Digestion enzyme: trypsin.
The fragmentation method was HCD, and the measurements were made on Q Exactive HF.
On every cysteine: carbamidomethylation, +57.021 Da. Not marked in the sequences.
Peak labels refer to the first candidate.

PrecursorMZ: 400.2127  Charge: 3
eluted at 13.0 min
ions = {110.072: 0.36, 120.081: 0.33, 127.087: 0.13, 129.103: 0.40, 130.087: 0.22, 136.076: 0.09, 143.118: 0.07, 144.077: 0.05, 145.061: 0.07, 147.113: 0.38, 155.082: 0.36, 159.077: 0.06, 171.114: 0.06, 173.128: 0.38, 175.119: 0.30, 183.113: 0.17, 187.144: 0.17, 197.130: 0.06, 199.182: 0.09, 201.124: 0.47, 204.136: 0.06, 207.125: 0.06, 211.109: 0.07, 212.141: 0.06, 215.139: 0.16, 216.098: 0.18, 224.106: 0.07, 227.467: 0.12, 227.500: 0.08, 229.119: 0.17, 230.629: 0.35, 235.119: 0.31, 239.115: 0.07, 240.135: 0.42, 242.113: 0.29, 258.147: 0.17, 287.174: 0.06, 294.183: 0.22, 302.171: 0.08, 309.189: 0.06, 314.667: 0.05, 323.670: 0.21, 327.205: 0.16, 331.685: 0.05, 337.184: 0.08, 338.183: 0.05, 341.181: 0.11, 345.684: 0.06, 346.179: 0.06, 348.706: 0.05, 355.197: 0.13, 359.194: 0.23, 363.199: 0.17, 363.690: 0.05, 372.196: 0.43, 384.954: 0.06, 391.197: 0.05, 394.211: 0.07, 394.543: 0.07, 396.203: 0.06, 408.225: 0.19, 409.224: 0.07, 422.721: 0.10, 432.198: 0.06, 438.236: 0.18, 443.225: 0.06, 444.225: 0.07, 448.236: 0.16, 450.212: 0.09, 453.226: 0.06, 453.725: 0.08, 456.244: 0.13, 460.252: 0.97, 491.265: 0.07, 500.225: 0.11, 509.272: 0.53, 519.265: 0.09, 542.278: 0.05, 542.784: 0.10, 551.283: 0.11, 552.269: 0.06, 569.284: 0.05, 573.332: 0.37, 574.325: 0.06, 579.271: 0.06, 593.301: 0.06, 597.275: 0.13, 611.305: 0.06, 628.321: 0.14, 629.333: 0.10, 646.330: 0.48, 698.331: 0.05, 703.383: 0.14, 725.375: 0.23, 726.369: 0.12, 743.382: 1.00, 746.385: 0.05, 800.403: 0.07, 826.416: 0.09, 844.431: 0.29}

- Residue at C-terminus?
  K, lysine.

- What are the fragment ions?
  y(1)	147.11
y(2)	294.18
y(3)	408.23
y(4)	509.27
y(5)	646.33
y(5)++	323.67
y(6)	743.38
y(6)++	372.20
y(7)	844.43
y(7)++	422.72
y(10)++	551.28
b(2)	155.08
b(3)	242.11
b(4)	355.20
b(5)	456.24
b(7)++	345.68
b(8)++	396.20
b(9)++	453.23
y(1)-H2O	129.10
y(1)-NH3	130.09
y(3)-NH3	391.20
y(4)-H2O	491.27
y(5)-H2O	628.32
y(5)-H2O++	314.67
y(6)-H2O	725.38
y(6)-NH3	726.37
y(7)-H2O	826.42
y(10)-H2O++	542.28
y(10)-NH3++	542.78
b(3)-H2O	224.11
b(4)-H2O	337.18
b(5)-H2O	438.24
b(9)-H2O++	444.23
a(2)	127.09
a(4)	327.21
precursor-H2O+++	394.21
precursor-NH3+++	394.54
int GS	145.06
int SI-CO	173.13
int SI-H2O	183.11
int IT-CO	187.14
int IT-H2O	197.13
int SI	201.12
int PH-CO	207.13
int IT	215.14
int TN	216.10
int PH	235.12
int HT	239.12
int GSI-H2O	240.14
int GSI	258.15
int SIT	302.17
int GSIT	359.19
int PHTN	450.21
int HTNF	500.23
int PHTNF	597.28
H immonium	110.07
F immonium	120.08

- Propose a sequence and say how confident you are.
  1. PGSITPHTNFK, 99%

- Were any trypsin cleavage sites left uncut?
  No missed cleavages.

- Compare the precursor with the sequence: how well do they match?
  Calculated m/z 400.2120 implies an error of +1.7 ppm.

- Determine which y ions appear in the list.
  y1, y2, y3, y4, y5, y6, y7 and y10.

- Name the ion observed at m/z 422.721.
  Peak at m/z 422.721, assigned y(7)++: the last 7 residues (TPHTNFK), charge 2+.